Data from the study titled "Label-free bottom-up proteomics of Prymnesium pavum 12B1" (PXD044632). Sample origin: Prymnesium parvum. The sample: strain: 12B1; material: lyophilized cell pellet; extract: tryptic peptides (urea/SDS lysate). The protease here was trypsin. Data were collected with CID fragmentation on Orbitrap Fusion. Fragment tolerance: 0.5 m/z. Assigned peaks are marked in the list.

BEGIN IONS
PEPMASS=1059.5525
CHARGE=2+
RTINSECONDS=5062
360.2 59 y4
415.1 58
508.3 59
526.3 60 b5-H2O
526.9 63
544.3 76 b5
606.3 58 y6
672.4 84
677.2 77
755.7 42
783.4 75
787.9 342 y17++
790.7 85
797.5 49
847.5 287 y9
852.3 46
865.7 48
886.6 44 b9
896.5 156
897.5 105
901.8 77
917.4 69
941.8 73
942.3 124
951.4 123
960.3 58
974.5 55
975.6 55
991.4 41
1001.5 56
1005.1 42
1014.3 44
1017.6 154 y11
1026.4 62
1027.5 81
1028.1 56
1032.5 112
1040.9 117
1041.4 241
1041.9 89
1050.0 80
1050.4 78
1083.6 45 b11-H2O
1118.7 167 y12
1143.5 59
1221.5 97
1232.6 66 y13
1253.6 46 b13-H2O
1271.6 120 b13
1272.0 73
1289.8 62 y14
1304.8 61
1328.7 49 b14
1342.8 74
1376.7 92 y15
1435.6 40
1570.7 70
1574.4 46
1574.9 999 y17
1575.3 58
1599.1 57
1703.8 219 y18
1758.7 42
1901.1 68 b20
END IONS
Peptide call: TTLVEPTSGNTGIGLAM(+15.99)VAAAK
Certainty: confident, 99%
Elemental formula: C90H156N24O32S
Theoretical neutral mass: 2117.1038 Da
Error: -6.3 ppm
Explained intensity: 47%
Bond coverage: 12 of 21
Source protein: Cysteine synthase (AB1Y20_004784, A0AB34IZ40)
Organism: Prymnesium parvum
Measured neutral mass: 2117.090 Da
Order not shown by the fragments: T1-V4, P6-T7, G12-I13, L15-A16, M17-V18, A21-K22